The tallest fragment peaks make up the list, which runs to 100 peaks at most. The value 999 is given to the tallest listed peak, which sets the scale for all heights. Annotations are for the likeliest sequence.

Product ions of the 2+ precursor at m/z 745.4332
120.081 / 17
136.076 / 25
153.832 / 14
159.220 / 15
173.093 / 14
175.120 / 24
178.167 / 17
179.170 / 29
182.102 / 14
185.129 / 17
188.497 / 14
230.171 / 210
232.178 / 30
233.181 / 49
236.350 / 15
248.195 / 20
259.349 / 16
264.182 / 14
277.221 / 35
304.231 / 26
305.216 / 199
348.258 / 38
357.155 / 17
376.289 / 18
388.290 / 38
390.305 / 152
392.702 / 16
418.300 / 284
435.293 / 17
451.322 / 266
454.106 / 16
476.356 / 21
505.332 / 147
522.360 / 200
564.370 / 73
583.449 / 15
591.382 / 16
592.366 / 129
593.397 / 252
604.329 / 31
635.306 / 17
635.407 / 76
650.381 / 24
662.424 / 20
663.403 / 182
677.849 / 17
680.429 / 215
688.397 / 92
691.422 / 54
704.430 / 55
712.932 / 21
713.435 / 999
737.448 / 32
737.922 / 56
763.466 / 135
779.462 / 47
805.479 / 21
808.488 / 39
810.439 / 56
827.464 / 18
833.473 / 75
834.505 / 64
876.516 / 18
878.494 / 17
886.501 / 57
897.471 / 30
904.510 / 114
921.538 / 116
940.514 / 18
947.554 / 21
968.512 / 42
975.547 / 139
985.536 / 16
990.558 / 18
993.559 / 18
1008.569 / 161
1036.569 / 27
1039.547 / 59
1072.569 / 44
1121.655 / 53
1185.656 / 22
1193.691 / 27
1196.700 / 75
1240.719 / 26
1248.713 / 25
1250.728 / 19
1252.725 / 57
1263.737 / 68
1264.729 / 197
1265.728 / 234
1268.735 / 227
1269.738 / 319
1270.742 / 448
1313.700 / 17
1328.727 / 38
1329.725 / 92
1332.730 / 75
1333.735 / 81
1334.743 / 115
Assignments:
m/z 451.322: y1
m/z 522.360: y2
m/z 593.397: y3
m/z 680.429: y4
m/z 827.464: y5
m/z 985.536: y7
m/z 1072.569: y8
m/z 418.300: b1
m/z 505.332: b2
m/z 592.366: b3
m/z 663.403: b4
m/z 810.439: b5
m/z 897.471: b6
m/z 968.512: b7
m/z 1039.547: b8
m/z 662.424: y4-18
m/z 763.466: y5-64
m/z 834.505: y6-64
m/z 921.538: y7-64
m/z 1008.569: y8-64
m/z 833.473: b6-64
m/z 904.510: b7-64
m/z 975.547: b8-64
m/z 390.305: a1
m/z 564.370: a3
m/z 635.407: a4
m/z 940.514: a7
m/z 713.435: precursor-64^2
m/z 305.216: intact tag
Ranked matches:
- (tmtpro)-LSSAM(ox)SAAK(tmtpro) (0.99)
Mods: a TMTpro tag on the N-terminus, oxidation on M5 and a TMTpro tag on K9
Calculated mass: 1488.8467 Da
Intensity explained: 53%
Backbone bonds with an ion: 8 of 8
From protein: Malate dehydrogenase, cytoplasmic (Mdh1, P14152)
Position in protein: 240-248
Measured neutral mass: 1488.852 Da

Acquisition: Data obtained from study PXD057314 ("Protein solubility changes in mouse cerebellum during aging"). The sample derives from Mus musculus. The sample: run type: fraction series; material: cerebellum; fraction: 20. enzyme=trypsin. Instrument used: Orbitrap Exploris 480. Fragmentation used: HCD.